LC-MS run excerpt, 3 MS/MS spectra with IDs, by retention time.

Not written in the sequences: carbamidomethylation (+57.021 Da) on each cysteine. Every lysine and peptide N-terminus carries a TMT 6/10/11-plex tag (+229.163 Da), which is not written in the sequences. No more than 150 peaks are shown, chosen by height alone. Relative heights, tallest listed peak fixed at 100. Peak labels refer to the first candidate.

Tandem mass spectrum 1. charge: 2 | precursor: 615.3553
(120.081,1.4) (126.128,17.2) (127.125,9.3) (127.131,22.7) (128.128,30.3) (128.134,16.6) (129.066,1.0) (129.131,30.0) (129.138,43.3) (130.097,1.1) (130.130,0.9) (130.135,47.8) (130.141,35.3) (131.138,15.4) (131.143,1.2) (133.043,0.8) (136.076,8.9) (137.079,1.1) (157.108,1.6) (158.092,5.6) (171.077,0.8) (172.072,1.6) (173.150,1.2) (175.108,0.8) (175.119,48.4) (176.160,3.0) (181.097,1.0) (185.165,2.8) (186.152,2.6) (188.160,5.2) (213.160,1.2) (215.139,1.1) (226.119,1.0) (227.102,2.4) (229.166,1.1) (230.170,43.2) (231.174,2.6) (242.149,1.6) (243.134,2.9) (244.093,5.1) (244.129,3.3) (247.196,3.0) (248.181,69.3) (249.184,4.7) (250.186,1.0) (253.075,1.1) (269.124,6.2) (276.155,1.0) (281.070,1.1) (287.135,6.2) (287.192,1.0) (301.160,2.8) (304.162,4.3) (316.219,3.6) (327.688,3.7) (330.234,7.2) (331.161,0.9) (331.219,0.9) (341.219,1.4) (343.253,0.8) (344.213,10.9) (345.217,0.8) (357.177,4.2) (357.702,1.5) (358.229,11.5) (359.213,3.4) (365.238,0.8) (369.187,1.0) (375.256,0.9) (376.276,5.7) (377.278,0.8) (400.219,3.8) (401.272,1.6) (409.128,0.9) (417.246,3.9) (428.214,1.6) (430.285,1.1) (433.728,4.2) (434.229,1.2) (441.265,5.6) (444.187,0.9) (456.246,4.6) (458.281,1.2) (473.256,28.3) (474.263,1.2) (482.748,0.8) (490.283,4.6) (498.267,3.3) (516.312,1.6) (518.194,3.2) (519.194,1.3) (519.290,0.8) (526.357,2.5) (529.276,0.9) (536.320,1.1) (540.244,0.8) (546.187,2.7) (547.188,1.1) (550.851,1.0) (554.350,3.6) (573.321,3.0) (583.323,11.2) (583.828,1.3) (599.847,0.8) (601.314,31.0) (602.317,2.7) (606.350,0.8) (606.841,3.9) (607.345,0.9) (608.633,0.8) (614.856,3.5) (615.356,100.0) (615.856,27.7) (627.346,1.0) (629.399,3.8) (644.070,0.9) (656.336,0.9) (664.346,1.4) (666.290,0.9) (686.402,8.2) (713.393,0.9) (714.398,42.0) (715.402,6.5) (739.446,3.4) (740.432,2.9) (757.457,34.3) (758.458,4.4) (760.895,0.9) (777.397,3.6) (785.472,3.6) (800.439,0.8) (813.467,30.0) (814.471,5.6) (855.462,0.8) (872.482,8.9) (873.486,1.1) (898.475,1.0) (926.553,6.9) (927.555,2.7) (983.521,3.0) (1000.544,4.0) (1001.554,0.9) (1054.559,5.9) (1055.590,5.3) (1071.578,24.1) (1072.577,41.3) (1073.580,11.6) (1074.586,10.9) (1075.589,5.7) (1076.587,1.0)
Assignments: 175.119 (y1); 304.162 (y2); 417.246 (y3); 516.312 (y4); 629.399 (y5); 757.457 (y6); 872.482 (y7); 358.229 (b1); 473.256 (b2); 601.314 (b3); 714.398 (b4); 813.467 (b5); 926.553 (b6); 1055.590 (b7); 157.108 (y1-H2O); 158.092 (y1-NH3); 287.135 (y2-NH3); 400.219 (y3-NH3); 739.446 (y6-H2O); 740.432 (y6-NH3); 855.462 (y7-NH3); 330.234 (a1); 573.321 (a3); 686.402 (a4); 785.472 (a5); 606.350 (parent-H2O++); 606.841 (parent-NH3++); 615.356 (parent++); 185.165 (internal LV-CO); 213.160 (internal LV); 215.139 (internal IE-CO); 242.149 (internal QL); 243.134 (internal IE); 244.093 (internal DQ); 341.219 (internal QLV); 357.177 (internal DQL); 456.246 (internal DQLV); 230.170 (cleaved tag); 126.128 (reporter ion); 127.125 (reporter ion); 127.131 (reporter ion); 128.128 (reporter ion); 128.134 (reporter ion); 129.131 (reporter ion); 129.138 (reporter ion); 130.130 (reporter ion); 130.135 (reporter ion); 130.141 (reporter ion); 131.138 (reporter ion); 131.143 (reporter ion); 231.174 (cleaved tag iso1); 474.263 (b2 iso1); 602.317 (b3 iso1); 607.345 (parent-NH3++ iso1); 615.856 (parent++ iso1); 715.402 (b4 iso1); 758.458 (y6 iso1); 814.471 (b5 iso1); 873.486 (y7 iso1); 927.555 (b6 iso1)
Proposed peptides:
1. QDQLVIER, 99%
Calculated monoisotopic mass: 1228.6978 Da | Precursor neutral mass: 1228.696 Da

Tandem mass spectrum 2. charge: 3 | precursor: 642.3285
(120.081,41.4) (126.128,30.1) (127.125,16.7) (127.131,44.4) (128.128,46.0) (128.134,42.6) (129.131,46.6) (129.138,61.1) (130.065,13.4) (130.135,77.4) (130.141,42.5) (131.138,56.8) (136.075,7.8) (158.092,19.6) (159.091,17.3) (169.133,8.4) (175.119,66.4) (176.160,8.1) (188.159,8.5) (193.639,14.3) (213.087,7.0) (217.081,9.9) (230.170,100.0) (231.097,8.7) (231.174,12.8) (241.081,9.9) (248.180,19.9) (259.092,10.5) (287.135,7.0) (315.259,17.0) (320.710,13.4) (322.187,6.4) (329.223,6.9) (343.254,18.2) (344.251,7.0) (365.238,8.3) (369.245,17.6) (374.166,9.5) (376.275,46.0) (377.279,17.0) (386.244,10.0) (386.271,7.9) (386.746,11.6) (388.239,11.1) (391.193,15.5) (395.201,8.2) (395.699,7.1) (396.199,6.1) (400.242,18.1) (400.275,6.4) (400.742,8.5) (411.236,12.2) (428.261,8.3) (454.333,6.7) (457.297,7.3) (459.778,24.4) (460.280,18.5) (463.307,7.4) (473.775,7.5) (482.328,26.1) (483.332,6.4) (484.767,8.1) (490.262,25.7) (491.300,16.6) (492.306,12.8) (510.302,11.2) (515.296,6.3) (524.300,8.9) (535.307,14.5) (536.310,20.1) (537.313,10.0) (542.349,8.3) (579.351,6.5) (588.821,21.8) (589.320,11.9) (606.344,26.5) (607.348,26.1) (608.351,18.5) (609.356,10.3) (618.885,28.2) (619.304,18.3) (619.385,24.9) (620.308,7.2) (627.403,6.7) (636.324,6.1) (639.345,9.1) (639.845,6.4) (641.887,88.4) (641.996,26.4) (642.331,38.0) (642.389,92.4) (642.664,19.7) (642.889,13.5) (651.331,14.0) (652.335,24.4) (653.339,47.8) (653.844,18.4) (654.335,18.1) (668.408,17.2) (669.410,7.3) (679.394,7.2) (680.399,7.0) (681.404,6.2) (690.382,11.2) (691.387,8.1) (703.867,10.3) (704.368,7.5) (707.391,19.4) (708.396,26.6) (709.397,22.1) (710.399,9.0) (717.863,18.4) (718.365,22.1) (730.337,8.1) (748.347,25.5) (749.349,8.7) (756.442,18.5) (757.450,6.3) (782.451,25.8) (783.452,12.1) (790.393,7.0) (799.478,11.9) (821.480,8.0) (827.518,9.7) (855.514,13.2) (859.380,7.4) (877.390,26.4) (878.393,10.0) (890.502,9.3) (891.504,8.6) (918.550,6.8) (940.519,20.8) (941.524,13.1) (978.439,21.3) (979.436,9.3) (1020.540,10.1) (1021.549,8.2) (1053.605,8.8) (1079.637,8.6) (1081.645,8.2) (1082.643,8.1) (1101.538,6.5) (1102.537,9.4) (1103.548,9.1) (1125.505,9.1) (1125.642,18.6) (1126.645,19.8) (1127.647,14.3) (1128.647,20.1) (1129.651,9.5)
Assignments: 175.119 (y1); 391.193 (y3); 490.262 (y4); 619.304 (y5); 748.347 (y6); 877.390 (y7); 978.439 (y8); 1125.505 (y9); 386.271 (b1); 193.639 (b1++); 799.478 (b4); 400.242 (b4++); 473.775 (b5++); 524.300 (b6++); 588.821 (b7++); 653.339 (b8++); 717.863 (b9++); 158.092 (y1-NH3); 287.135 (y2-NH3); 374.166 (y3-NH3); 730.337 (y6-H2O); 859.380 (y7-H2O); 482.328 (b2-NH3); 668.408 (b3-NH3); 782.451 (b4-NH3); 515.296 (b6-H2O++); 636.324 (parent-NH3+++); 641.996 (parent+++); 120.081 (F immonium); 159.091 (W immonium); 230.170 (cleaved tag); 126.128 (reporter ion); 127.125 (reporter ion); 127.131 (reporter ion); 128.128 (reporter ion); 128.134 (reporter ion); 129.131 (reporter ion); 129.138 (reporter ion); 130.135 (reporter ion); 130.141 (reporter ion); 131.138 (reporter ion); 231.174 (cleaved tag iso1); 400.742 (b4++ iso1); 483.332 (b2-NH3 iso1); 589.320 (b7++ iso1); 620.308 (y5 iso1); 642.331 (parent+++ iso1); 642.664 (parent+++ iso2); 653.844 (b8++ iso1); 669.410 (b3-NH3 iso1); 718.365 (b9++ iso1); 749.349 (y6 iso1); 783.452 (b4-NH3 iso1); 878.393 (y7 iso1); 979.436 (y8 iso1)
Proposed peptides:
1. RLWNFTEEEVSER isolated at M+1, 99%
Calculated monoisotopic mass: 1922.9689 Da | Precursor neutral mass: 1923.964 Da (M+1 peak)

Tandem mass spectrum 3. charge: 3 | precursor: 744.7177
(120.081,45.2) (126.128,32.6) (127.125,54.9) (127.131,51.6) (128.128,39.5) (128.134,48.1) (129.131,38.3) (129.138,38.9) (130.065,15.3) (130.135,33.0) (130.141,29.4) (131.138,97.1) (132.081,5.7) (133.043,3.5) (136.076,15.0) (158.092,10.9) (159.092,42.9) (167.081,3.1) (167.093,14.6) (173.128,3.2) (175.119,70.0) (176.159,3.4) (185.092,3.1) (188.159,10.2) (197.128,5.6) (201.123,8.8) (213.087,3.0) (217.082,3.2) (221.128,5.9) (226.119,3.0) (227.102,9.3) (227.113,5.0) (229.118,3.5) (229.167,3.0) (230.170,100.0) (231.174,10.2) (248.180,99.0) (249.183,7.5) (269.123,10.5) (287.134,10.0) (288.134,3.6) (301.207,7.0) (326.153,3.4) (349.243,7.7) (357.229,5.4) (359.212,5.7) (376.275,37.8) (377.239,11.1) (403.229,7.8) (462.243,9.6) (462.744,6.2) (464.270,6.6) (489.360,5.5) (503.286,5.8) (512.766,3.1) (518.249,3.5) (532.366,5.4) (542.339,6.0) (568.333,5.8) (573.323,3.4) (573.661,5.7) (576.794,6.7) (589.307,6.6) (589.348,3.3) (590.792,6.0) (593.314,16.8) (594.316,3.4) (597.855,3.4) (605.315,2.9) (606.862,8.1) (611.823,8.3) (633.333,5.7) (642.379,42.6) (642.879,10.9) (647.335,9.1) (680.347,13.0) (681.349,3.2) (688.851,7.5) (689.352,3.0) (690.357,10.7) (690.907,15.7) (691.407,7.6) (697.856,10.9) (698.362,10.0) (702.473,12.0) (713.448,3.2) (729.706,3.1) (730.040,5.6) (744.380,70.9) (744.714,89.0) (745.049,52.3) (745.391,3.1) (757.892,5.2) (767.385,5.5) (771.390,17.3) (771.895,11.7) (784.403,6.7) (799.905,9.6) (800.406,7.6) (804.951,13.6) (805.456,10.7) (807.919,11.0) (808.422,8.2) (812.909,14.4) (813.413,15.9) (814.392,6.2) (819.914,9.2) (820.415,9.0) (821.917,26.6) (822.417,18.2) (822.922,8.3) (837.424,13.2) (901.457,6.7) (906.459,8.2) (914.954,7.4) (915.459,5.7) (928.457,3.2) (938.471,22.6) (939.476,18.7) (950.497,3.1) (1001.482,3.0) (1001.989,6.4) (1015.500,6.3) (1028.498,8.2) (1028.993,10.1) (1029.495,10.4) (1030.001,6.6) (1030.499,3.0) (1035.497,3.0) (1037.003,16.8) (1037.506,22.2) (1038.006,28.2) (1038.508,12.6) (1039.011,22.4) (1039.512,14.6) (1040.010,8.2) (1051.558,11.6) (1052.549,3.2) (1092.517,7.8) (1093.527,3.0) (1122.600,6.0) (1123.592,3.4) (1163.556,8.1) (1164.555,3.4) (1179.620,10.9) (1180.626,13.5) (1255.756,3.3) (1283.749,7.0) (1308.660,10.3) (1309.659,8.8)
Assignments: 175.119 (y1); 403.229 (y3); 589.307 (y4); 690.357 (y5); 837.424 (y6); 938.471 (y7); 1051.558 (y8); 1122.600 (y9); 1179.620 (y10); 1308.660 (y11); 819.914 (y14++); 377.239 (b1); 464.270 (b2); 593.314 (b3); 680.347 (b4); 767.385 (b5); 462.243 (b6++); 590.792 (b9++); 647.335 (b10++); 697.856 (b11++); 771.390 (b12++); 821.917 (b13++); 914.954 (b14++); 158.092 (y1-NH3); 287.134 (y2-NH3); 906.459 (b6-NH3); 1035.497 (b7-NH3); 518.249 (b7-NH3++); 1092.517 (b8-NH3); 1163.556 (b9-NH3); 688.851 (b11-H2O++); 812.909 (b13-H2O++); 813.413 (b13-NH3++); 349.243 (a1); 744.380 (parent+++); 201.123 (internal VE-CO); 217.082 (internal SE); 229.118 (internal VE); 288.134 (internal TW); 120.081 (F immonium); 159.092 (W immonium); 230.170 (cleaved tag); 126.128 (reporter ion); 127.125 (reporter ion); 127.131 (reporter ion); 128.128 (reporter ion); 128.134 (reporter ion); 129.131 (reporter ion); 129.138 (reporter ion); 130.135 (reporter ion); 130.141 (reporter ion); 131.138 (reporter ion); 231.174 (cleaved tag iso1); 462.744 (b6++ iso1); 594.316 (b3 iso1); 681.349 (b4 iso1); 689.352 (b11-H2O++ iso1); 698.362 (b11++ iso1); 744.714 (parent+++ iso1); 745.049 (parent+++ iso2); 771.895 (b12++ iso1); 820.415 (y14++ iso1); 822.417 (b13++ iso1); 822.922 (b13++ iso2); 915.459 (b14++ iso1); 939.476 (y7 iso1); 1093.527 (b8-NH3 iso1); 1164.555 (b9-NH3 iso1); 1180.626 (y10 iso1); 1309.659 (y11 iso1)
Proposed peptides:
1. FSESSREGAITFTWVER isolated at M+1, 99%
Calculated monoisotopic mass: 2230.1221 Da | Precursor neutral mass: 2231.131 Da (M+1 peak)

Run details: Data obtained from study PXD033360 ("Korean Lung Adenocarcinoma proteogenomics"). Taxon: Homo sapiens. Conditions of this sample: material: lung tissue; clinical group: never-smoker lung adenocarcinoma without EGFR or ALK alteration; extract: tryptic peptides, high-pH reversed-phase fraction, global proteome; fraction: 19. Protein cleavage by trypsin. The instrument in this experiment was Q Exactive; ions were fragmented by HCD.